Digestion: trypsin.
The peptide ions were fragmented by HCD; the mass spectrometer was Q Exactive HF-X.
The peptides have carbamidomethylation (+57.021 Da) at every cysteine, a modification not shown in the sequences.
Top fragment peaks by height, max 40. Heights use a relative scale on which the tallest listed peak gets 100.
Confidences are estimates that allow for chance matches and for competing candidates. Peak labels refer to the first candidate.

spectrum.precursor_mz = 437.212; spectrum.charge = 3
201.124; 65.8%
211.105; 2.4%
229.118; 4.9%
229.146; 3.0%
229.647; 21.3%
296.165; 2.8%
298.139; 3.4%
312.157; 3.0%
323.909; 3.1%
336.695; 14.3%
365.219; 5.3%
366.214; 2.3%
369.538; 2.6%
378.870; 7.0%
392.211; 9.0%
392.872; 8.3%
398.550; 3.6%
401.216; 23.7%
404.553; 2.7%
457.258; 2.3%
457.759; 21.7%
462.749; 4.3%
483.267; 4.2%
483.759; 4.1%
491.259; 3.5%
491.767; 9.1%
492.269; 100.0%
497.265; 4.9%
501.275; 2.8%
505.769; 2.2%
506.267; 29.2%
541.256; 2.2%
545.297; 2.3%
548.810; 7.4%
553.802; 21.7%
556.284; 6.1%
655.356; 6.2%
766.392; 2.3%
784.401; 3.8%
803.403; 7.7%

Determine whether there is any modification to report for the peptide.
Yes, it carries phosphorylation on S3, a heavy SILAC label on R8 and a heavy SILAC label on R10.

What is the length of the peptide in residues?
The peptide is 10 residues long.

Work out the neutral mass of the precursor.
The neutral mass is 1308.614 Da, from (m/z − 1.00728) × 3.

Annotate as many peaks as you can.
296.17: y2; 229.65: y3^2; 336.70: y5^2; 401.22: y6^2; 457.76: y7^2; 541.26: y8^2; 229.12: b2; 556.28: y4-NH3; 655.36: y5-NH3; 784.40: y6-NH3; 392.21: y6-H2O^2; 492.27: y8-H3PO4^2; 548.81: y9-H3PO4^2; 211.11: b2-H2O; 298.14: b3-H3PO4; 201.12: a2; 404.55: precursor-H3PO4^3; 506.27: EVDR(+6.02) internal

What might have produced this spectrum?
{"DLS(+79.97)LEVDR(+6.02)DR(+6.02)": "99%"}

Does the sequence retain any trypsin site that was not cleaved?
Zero.

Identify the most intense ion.
The ion y8-H3PO4^2 accounts for m/z 492.269: the last 8 residues (SLEVDRDR), charge 2+ after loss of phosphoric acid.

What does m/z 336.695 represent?
At m/z 336.695: y5^2, corresponding to the last 5 residues (VDRDR), charge 2+.

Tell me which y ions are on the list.
y2, y3, y5, y6, y7 and y8.